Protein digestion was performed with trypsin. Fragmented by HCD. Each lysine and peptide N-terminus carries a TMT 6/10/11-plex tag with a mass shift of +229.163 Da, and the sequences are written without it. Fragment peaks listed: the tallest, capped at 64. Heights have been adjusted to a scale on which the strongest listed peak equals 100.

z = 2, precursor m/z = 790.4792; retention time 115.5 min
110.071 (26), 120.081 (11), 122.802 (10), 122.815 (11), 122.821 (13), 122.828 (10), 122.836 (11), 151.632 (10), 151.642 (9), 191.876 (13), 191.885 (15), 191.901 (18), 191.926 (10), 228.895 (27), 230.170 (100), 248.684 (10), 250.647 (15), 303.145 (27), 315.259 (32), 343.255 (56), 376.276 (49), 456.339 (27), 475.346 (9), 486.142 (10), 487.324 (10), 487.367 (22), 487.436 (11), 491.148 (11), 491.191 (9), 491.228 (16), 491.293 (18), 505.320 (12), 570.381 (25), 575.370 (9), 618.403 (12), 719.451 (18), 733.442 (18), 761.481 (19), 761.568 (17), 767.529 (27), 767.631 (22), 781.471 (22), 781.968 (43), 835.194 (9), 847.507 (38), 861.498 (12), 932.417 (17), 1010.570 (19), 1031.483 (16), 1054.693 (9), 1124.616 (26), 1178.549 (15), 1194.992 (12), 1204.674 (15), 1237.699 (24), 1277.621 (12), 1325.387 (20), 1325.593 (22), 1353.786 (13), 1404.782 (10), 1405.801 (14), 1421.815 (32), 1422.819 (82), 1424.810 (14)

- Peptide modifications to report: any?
  None.

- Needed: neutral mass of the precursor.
  1578.944 Da, i.e. (m/z − 1.00728) × 2.

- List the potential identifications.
  LLNYGATLEK
Conf.: confident, 99%

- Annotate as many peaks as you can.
  230.17 is tag ion, 315.26 is a1, 343.26 is b1, 376.28 is y1, 456.34 is b2, 505.32 is y2, 570.38 is b3, 618.40 is y3, 719.45 is y4, 733.44 is b4, 781.47 is prec-H2O++, 781.97 is prec-NH3++, 847.51 is y6, 861.50 is b6, 1010.57 is y7, 1124.62 is y8, 1204.67 is b9, 1237.70 is y9

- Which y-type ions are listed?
  y1, y2, y3, y4, y6, y7, y8 and y9.

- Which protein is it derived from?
  GalM (galM, Q29ZI5), residues 32 to 41 (not unique: other genes encoding it, 3).

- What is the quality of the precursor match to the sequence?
  Since the calculated m/z is 790.4766, the error works out to +3.3 ppm.